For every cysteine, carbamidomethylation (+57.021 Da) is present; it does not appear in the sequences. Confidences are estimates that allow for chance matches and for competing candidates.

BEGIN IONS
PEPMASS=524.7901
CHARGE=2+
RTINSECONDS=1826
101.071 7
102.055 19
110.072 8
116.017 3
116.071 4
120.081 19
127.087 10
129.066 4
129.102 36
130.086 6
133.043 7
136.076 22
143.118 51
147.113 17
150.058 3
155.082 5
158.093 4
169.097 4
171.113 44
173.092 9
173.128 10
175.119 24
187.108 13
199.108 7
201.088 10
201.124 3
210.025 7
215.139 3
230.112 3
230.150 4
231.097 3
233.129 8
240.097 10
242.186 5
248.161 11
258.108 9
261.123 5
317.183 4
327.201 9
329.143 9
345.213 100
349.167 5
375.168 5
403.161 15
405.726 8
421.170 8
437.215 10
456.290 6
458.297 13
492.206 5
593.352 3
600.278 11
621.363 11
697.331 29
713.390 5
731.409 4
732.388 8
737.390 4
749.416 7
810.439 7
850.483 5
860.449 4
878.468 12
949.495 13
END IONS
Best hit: VAEQYLPTK [secure, 99%]
Modified residues: none
Calculated mass: 1047.5601 Da
Precursor mass error: +5.3 ppm
Explained intensity: 66%
Bonds covered: 8 of 8
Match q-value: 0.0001
Source protein: Intraflagellar transport protein 172 (IFT172, Q5DM57)
Location: 1254-1262
Measured neutral mass: 1047.566 Da
Order not fixed by the main ion series: none
Annotation:
* 101.071 = immonium Q
* 102.055 = immonium E
* 129.102 = y1-H2O
* 130.086 = y1-NH3
* 136.076 = immonium Y
* 143.118 = a2
* 147.113 = y1
* 171.113 = b2
* 173.092 = internal AE-CO
* 199.108 = internal PT
* 201.088 = internal AE
* 230.112 = internal EQ-CO
* 230.150 = y2-H2O
* 240.097 = internal EQ-H2O
* 248.161 = y2
* 258.108 = internal EQ
* 327.201 = y3-H2O
* 329.143 = internal AEQ
* 345.213 = y3
* 403.161 = internal EQY-H2O
* 421.170 = internal EQY
* 458.297 = y4
* 492.206 = internal AEQY
* 621.363 = y5
* 731.409 = y6-H2O
* 732.388 = y6-NH3
* 749.416 = y6
* 860.449 = y7-H2O
* 878.468 = y7
* 949.495 = y8

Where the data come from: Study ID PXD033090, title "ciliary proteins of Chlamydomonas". The sample was obtained from Chlamydomonas reinhardtii. Cilia isolated by pH shock deciliation and sucrose gradient; RIPA lysis, acetone precipitation, reduction/alkylation, trypsin digestion in SDC; nano-LC C18 (EASY-nLC1200) on Q Exactive HF-X, DDA top 20 HCD; label-free quantification. Experimental condition: strain: 21gr (CC-1690, mt+); genotype: wild type; material: cilia. Proteolytic enzyme: trypsin. Fragmentation type: HCD.